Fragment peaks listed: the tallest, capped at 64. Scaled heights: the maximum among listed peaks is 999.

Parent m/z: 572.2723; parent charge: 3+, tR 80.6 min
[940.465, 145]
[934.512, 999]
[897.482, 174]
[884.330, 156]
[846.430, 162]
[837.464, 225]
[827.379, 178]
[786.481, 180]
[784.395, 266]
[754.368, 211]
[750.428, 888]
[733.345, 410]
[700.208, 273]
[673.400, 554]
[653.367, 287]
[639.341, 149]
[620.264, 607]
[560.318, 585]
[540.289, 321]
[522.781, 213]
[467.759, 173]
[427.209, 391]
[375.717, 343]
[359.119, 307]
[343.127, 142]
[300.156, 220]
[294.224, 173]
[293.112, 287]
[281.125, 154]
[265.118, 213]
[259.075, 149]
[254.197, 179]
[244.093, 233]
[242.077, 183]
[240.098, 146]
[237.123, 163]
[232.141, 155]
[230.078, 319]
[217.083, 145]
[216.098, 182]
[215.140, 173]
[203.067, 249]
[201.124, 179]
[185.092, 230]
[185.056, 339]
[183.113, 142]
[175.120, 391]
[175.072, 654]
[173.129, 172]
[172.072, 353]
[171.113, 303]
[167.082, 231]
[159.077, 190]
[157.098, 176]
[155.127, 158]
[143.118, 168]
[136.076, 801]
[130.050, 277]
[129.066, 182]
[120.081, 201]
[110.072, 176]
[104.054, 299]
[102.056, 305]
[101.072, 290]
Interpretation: DSGTYEQPSPLIHDR [almost certain]
Modifications: none
Monoisotopic mass: 1713.7958 Da
Backbone bonds with an ion: 8 of 14
Species: Homo sapiens
Observed mass: 1713.795 Da
Residues the ladder does not order: D1-S2, G3-Q7, H13-D14
Interpreted peaks: 175.12: y1, 427.21: y3, 540.29: y4, 653.37: y5, 750.43: y6, 375.72: y6^2+, 837.46: y7, 934.51: y8, 467.76: y8^2+, 203.07: b2, 522.78: y9-18^2+, 185.06: b2-18, 242.08: b3-18, 343.13: b4-18, 175.07: a2, 101.07: Imm-Q, 102.06: Imm-E, 110.07: Imm-H, 136.08: Imm-Y

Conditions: Sample: Homo sapiens. Sample conditions: material: cultured cells; method: SILAC triplex (light, medium, heavy), Q Exactive HCD DDA; mixed cell types: embryonic stem cells, embryonic stem cell-derived MSC, bone marrow-derived MSC; extract: cytosolic protein fraction; fraction: 1. Enzyme: trypsin. The experiment used HCD for fragmentation.